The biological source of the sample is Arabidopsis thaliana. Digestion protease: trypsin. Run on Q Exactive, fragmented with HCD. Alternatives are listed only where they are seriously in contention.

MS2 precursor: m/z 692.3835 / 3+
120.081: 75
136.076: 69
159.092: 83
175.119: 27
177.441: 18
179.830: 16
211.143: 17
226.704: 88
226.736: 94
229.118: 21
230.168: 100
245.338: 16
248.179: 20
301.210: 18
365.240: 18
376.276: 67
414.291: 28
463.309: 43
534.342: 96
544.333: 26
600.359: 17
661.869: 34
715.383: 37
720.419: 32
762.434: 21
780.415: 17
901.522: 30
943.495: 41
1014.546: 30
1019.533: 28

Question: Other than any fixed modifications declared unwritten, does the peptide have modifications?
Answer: The answer is yes: a TMT 6/10/11-plex tag on the N-terminus and a TMT 6/10/11-plex tag on K15.

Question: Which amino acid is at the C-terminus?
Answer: K, lysine.

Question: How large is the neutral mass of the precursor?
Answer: By the relation M = (m/z − 1.00728) × 3, M is 2074.129 Da.

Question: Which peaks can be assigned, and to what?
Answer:
y(1) +K[TMT6plex]: 376.276
y(2) +S: 463.309
y(3) +A: 534.342
y(4) +W: 720.419
b(1) +[TMT6plex]-A: 301.210
b(2) +L: 414.291
b(4) +EG: 600.359
b(5) +D: 715.383
b(7) +LD: 943.495
b(8) +A: 1014.546
internal DL: 229.118
Imm-W: 159.092
tag ion: 230.168

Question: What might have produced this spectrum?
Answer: [TMT6plex]-ALEGDLDAIDLWASK[TMT6plex] [99%]

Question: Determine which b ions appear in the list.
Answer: b1, b2, b4, b5, b7 and b8.